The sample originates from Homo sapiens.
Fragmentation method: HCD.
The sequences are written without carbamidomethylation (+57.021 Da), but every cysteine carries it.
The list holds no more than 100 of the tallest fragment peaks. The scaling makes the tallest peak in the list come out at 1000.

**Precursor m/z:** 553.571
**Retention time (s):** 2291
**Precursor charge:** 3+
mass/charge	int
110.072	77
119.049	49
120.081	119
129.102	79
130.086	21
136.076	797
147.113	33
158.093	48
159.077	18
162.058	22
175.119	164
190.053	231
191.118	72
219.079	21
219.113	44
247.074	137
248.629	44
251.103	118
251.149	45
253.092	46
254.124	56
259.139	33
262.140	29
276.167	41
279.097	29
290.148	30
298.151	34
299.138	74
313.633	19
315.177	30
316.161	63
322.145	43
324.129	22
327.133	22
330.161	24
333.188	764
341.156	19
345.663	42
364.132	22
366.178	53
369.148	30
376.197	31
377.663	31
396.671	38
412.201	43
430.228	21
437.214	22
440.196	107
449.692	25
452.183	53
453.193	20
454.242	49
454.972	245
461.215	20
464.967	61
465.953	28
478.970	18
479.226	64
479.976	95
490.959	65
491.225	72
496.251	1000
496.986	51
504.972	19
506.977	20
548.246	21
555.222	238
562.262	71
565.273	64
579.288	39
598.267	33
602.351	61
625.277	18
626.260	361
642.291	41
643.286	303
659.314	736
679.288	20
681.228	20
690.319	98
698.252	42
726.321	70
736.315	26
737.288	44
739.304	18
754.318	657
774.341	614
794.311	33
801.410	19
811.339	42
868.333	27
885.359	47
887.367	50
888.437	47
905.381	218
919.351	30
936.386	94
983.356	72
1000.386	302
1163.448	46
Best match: [Acetyl]-M[Oxidation]IHDAQMDYYGTR [firm, 99%]
Bond coverage: 11 of 12 | Source protein: Protein SEC13 homolog (SEC13, P55735) | Position in protein: 15-27 | Protein's organism: Homo sapiens
Interpreted peaks:
110.072 imm(H)
136.076 imm(Y)
158.093 y1-17
159.077 internal GT
162.058 a1
175.119 y1
190.053 b1
219.079 internal MD-28
247.074 internal MD
248.629 y4^2
251.103 internal DY-28
251.149 internal IH
253.092 internal HD
259.139 y2-17
276.167 y2
279.097 internal DY
299.138 internal YY-28
313.633 b5^2
315.177 y3-18
316.161 y3-17
324.129 internal HDA
327.133 internal YY
330.161 y5^2
333.188 y3
366.178 internal IHD
369.148 b6-17^2
376.197 b3-64
377.663 b6^2
412.201 a3
437.214 internal IHDA
440.196 b3
453.193 y7^2
479.226 y4-17
491.225 b4-64
496.251 y4
555.222 b4
562.262 b5-64
598.267 a5
626.260 b5
642.291 y5-17
659.314 y5
690.319 b6-64
726.321 y12-18^2
737.288 b6-17
754.318 b6
774.341 y6
868.333 b7-17
885.359 b7
887.367 y7-18
905.381 y7
936.386 b8-64
983.356 b8-17
1000.386 b8
1163.448 b9